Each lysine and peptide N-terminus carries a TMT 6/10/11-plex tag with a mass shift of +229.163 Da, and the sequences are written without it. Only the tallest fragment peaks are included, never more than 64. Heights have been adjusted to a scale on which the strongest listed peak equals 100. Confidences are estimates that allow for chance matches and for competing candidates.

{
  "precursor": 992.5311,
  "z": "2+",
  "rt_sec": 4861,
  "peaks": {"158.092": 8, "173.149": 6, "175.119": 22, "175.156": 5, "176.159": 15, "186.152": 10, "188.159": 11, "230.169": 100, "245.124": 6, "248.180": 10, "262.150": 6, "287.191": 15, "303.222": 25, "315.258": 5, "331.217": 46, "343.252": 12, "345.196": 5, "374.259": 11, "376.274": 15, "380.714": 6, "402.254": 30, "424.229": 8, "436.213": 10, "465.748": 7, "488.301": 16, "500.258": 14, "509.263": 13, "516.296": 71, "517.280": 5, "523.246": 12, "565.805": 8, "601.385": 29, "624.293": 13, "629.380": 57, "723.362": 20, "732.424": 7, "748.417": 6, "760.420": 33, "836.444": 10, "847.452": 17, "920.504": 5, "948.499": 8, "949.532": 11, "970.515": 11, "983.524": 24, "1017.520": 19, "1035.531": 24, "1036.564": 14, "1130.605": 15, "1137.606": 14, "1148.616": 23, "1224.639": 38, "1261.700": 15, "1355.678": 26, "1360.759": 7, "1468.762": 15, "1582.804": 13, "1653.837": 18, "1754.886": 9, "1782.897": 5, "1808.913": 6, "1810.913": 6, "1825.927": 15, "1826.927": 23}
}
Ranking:
1. TANLMSTSLIVTSSSSR (99%)
Modifications: only the fixed ones
Error: -1.7 ppm
Bonds covered: 15 of 16
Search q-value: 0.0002
Order not shown by the fragments: none
Peak identities:
ion	m/z
whole tag	230.17
b3	516.30
b4	629.38
b1	331.22
y12	1224.64
b5	760.42
b2	402.25
a4	601.39
y13	1355.68
a1	303.22
parent-18^2	983.52
b8	1035.53
b9	1148.62
y1	175.12
y7	723.36
b8-18	1017.52
y16	1653.84
b6	847.45
a3	488.30
b10	1261.70
y14	1468.76
b9-18	1130.61
y11	1137.61
y10	1036.56
y6	624.29
y15	1582.80
y5	523.25
a2	374.26
y9	949.53
y8	836.44
y4	436.21
b7	948.50
y1-17	158.09
a5	732.42
b11	1360.76
y2	262.15
y2-17	245.12
a7	920.50

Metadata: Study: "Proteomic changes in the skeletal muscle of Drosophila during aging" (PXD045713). The sample was obtained from Drosophila melanogaster. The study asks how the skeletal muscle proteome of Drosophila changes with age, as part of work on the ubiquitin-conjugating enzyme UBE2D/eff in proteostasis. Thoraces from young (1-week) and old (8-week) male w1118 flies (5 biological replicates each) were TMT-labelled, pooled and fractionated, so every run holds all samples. Recorded for this sample: run type: fraction series; strain: w1118; material: thorax (skeletal muscle), male; mixed conditions: age 1 week and 8 weeks; fraction: 5. Proteins were digested with trypsin. Precursors were fragmented using HCD; instrument: Orbitrap Fusion.